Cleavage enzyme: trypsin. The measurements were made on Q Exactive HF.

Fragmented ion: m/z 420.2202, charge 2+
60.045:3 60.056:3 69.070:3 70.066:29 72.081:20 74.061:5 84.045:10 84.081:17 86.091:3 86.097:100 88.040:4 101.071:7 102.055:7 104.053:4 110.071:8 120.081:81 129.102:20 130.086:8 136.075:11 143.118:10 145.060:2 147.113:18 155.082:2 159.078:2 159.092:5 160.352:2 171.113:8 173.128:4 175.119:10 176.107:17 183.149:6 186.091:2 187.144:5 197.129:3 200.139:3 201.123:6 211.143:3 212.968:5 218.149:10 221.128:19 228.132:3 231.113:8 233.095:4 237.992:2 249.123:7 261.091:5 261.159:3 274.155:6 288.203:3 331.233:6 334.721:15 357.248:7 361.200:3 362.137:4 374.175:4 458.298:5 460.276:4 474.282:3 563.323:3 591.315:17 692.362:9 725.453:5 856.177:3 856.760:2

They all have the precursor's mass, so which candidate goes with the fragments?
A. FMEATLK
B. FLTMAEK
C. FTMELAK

C - FTMELAK. Count of matched b and y ions: 2 for A, 3 for B and 7 for C.

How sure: confident, 99%
Labelled peaks:
- imm(L/I), 86.10
- imm(F), 120.08
- y1-18, 129.10
- a2, 221.13
- y1, 147.11
- imm(K-17), 84.08
- y5, 591.32
- imm(E-18), 84.05
- y2, 218.15
- y6, 692.36
- b2-18, 231.11
- y1-17, 130.09
- b2, 249.12
- imm(E), 102.06
- y2-17, 201.12
- y3, 331.23
- int ME, 261.09
- imm(T), 74.06
- int MEL, 374.18
- int TME, 362.14
- int TM, 233.10
- imm(M), 104.05
- y4, 460.28
- y2-18, 200.14